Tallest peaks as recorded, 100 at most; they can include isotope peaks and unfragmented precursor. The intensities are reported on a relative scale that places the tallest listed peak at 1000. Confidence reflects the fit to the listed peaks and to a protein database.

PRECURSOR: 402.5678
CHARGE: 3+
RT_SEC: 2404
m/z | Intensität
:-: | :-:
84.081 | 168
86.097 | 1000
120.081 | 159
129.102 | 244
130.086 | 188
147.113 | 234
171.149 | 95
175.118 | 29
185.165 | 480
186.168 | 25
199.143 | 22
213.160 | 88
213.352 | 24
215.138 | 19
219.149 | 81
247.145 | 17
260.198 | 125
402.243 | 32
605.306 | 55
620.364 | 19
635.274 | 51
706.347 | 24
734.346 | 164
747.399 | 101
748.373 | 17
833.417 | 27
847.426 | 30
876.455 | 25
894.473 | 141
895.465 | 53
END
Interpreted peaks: 147.113 y1+ +K | 260.198 y2+ +L | 747.399 y6+ | 894.473 y7+ +F | 213.160 b2+ +LV | 129.102 y1-H2O+ | 130.086 y1-NH3+ | 876.455 y7-H2O+ | 185.165 a2+ | 171.149 internal-VV-CO | 199.143 internal-VV | 219.149 internal-VF-CO | 247.145 internal-VF | 84.081 immonium K-NH3 | 86.097 immonium L/I | 120.081 immonium F | 186.168 a2+ isotope
Call: LVVFSRDELK, 0.99
Modifications: none
Elemental formula: C55H92N14O16
Theoretical neutral mass: 1204.6816 Da
Bonds covered: 5 of 9
Precursor neutral mass: 1204.682 Da
Stretches of unproven order: L1-V2, S5-E8

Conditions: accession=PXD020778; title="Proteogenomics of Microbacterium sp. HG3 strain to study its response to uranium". Origin (species): Microbacterium sp. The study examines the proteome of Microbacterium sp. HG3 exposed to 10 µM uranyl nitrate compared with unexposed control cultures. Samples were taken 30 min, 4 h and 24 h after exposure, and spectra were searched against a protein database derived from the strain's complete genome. Peptides were produced with trypsin as the protease. The instrument in this experiment was Q Exactive HF.